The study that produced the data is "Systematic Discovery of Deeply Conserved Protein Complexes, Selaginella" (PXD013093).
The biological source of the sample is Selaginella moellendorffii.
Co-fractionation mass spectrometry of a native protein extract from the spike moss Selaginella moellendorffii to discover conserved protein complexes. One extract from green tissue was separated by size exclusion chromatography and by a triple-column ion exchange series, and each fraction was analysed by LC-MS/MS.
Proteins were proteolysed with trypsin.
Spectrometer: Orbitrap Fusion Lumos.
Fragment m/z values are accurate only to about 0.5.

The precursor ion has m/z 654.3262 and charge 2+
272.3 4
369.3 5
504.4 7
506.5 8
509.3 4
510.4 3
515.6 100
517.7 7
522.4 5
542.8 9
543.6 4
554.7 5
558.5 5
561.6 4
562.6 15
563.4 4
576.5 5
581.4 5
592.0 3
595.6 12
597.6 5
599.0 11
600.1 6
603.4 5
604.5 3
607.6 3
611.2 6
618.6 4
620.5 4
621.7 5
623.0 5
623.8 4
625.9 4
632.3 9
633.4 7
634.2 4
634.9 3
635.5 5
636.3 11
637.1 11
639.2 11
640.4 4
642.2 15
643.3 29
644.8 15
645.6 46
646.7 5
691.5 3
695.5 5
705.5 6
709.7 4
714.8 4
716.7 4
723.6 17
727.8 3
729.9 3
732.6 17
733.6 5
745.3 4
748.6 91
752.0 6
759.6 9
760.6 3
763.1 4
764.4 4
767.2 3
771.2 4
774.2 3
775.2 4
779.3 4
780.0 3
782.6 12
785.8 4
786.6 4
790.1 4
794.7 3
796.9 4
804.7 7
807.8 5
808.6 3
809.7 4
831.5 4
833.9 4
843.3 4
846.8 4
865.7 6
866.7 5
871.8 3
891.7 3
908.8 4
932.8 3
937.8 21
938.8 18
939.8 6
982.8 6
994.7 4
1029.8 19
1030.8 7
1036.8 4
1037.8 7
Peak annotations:
y4: 504.4
y5 +V: 603.4
y6 +E: 732.6
y7 +V: 831.5
y9 +PT: 1029.8
y9 2+: 515.6
b5: 576.5
b6 +E: 705.5
b7 +V: 804.7
b8 +S: 891.7
b5-H2O: 558.5
b7-H2O: 786.6
precursor-H2O 2+: 645.6
y6 M+1: 733.6
y9 M+1: 1030.8
Call: DYPTVEVSLER - 95%
Molecular formula: C57H90N14O21
Calculated mass: 1306.6405 Da
Precursor error: -2.0 ppm
Share of listed intensity explained: 28%
Bond coverage: 6 of 10
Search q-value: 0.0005
Protein match: DUF1731 domain-containing protein (SELMODRAFT_173339, D8RQA2)
Measured neutral mass: 1306.638 Da
Residues whose order the peaks leave open: D1-Y2, P3-T4, L9-R11